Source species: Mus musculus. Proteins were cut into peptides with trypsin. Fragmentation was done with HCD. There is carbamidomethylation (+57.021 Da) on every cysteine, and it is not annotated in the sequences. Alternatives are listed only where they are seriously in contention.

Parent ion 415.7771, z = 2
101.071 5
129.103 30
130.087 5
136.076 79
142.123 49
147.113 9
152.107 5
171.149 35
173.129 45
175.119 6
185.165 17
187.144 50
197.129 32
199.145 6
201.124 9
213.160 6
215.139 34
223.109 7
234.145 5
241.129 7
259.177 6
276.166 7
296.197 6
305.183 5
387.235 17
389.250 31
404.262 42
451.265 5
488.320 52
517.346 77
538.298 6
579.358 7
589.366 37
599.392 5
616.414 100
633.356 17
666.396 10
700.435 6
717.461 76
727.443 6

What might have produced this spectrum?
ITVITRK
Chance of being right: 0.98

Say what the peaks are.
y1-H2O: 129.103
y1-NH3: 130.087
y1: 147.113
internal TV-CO: 173.129
internal VI-CO: 185.165
a2: 187.144
b2-H2O: 197.129
internal TV: 201.124
internal VI: 213.160
b2: 215.139
y4^2: 259.177
b3-H2O: 296.197
y3-NH3: 387.235
y3: 404.262
y4: 517.346
y5-NH3: 599.392
y5: 616.414
y6-NH3: 700.435
y6: 717.461